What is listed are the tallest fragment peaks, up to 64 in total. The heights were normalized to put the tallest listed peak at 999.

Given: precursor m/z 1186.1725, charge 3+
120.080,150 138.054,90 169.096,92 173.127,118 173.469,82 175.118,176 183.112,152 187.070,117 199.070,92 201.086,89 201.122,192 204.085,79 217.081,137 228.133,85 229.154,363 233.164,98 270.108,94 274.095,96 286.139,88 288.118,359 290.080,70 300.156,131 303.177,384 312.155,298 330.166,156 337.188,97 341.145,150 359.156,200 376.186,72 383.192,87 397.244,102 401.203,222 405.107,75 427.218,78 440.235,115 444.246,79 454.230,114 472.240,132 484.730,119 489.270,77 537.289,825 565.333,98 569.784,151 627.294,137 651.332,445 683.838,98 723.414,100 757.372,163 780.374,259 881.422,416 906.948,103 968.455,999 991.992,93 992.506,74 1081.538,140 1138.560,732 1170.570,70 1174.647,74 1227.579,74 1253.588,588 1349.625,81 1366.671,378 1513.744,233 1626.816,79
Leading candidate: LSEAAC(+57.02)EDEDS(+79.97)ASEGLGELFLDGLSTENPHGAR
How sure: 55%
Other candidates: LSEAAC(+57.02)EDEDSAS(+79.97)EGLGELFLDGLSTENPHGAR (45%)
Source protein: Tetratricopeptide repeat protein 4 (TTC4, O95801)
Labelled peaks, taking the likeliest candidate:
175.118: y1 +R
303.177: y3 +GA
440.235: y4 +H
537.289: y5 +P
651.332: y6 +N
780.374: y7 +E
881.422: y8 +T
968.455: y9 +S
484.730: y9 2+
1081.538: y10 +L
1138.560: y11 +G
569.784: y11 2+
1253.588: y12 +D
627.294: y12 2+
1366.671: y13 +L
683.838: y13 2+
1513.744: y14 +F
757.372: y14 2+
1626.816: y15 +L
906.948: y17 2+ +GE
991.992: y19 2+ +GL
201.122: b2 +LS
330.166: b3 +E
401.203: b4 +A
472.240: b5 +A
1227.579: y24-H3PO4 2+
183.112: b2-H2O
312.155: b3-H2O
383.192: b4-H2O
454.230: b5-H2O
173.127: a2
444.246: a5
187.070: int(EG)
199.070: int(SE-H2O)
201.086: int(EA)
217.081: int(SE)
228.133: int(GLG)
270.108: int(SEA-H2O)
286.139: int(LDG)
288.118: int(SEA)
290.080: int(C(+57.02)E)
300.156: int(EGL)
341.145: int(ENP)
359.156: int(SEAA)
376.186: int(FLD)
405.107: int(C(+57.02)ED)
489.270: int(LFLD)
120.080: imm. F
992.506: y19 2+ 13C

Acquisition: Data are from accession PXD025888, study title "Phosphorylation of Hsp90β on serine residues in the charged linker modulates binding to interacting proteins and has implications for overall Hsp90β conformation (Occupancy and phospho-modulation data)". Organism(s): Homo sapiens. Note that the instrument was Orbitrap Fusion.